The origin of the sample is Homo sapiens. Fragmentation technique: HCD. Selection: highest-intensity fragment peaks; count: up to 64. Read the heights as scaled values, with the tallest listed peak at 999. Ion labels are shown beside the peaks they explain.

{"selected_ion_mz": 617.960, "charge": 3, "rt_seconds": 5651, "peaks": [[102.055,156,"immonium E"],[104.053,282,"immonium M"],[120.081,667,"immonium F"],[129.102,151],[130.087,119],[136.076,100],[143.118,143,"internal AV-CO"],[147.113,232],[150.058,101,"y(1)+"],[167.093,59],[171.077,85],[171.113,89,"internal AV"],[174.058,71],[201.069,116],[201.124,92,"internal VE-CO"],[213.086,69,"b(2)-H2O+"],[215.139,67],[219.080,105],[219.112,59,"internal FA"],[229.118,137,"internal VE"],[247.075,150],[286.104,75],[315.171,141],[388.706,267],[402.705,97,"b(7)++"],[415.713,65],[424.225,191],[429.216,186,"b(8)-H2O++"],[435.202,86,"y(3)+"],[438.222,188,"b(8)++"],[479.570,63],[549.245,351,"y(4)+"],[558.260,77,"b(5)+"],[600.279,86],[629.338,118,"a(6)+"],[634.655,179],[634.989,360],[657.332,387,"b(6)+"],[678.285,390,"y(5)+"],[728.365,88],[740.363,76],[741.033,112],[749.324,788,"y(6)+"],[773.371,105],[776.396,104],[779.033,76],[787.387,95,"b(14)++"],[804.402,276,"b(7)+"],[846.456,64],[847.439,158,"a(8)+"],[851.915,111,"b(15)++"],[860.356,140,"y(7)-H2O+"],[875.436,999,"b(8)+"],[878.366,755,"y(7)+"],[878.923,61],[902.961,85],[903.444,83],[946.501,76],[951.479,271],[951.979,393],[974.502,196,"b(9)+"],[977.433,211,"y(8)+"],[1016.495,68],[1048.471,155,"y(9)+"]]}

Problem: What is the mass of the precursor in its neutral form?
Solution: Using (m/z − 1.00728) × 3, the mass is 1850.858 Da.

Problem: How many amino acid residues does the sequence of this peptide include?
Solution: Number of residues: 16.

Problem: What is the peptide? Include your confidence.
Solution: TERGNVFAVEAENREM
How sure: 99%